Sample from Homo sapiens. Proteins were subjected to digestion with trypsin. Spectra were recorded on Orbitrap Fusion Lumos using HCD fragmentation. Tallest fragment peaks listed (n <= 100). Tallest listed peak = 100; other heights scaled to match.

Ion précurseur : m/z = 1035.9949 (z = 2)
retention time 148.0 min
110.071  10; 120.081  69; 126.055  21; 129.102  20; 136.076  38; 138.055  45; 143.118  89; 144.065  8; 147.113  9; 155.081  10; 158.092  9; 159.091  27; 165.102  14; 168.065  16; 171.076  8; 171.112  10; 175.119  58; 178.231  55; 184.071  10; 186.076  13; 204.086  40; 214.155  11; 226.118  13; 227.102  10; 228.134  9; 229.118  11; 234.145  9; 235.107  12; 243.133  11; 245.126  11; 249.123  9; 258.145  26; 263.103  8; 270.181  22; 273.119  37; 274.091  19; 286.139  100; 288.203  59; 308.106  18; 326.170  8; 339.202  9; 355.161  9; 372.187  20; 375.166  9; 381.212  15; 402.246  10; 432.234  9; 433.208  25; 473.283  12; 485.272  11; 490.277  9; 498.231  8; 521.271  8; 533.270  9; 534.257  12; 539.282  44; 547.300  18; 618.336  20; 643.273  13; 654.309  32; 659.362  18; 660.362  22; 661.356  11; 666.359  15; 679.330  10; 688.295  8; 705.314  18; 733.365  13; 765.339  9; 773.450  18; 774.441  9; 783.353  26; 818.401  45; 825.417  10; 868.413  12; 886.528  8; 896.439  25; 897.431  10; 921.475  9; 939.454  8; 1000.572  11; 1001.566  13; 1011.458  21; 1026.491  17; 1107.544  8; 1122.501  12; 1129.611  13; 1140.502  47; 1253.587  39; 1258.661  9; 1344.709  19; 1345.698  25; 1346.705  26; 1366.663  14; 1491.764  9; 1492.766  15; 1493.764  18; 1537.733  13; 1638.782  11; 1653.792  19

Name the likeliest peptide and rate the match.
#1 (cam)-LDFTGNLIEDIEDGTFSK - highly likely

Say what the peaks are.
imm(F)	120.081
y(1)-H2O	129.102
a(1)	143.118
y(1)	147.113
b(1)	171.112
y(2)	234.145
a(2)	258.145
internal-TGN	273.119
b(2)	286.139
y(3)	381.212
b(3)	433.208
y(5)-H2O	521.271
b(4)	534.257
y(5)	539.282
y(6)	654.309
b(6)-NH3	688.295
b(6)	705.314
y(7)-H2O	765.339
y(7)	783.353
b(7)	818.401
y(8)	896.439
y(9)	1011.458
y(10)-H2O	1122.501
y(10)	1140.502
y(11)	1253.587
y(12)	1366.663
y(14)	1537.733
y(15)	1638.782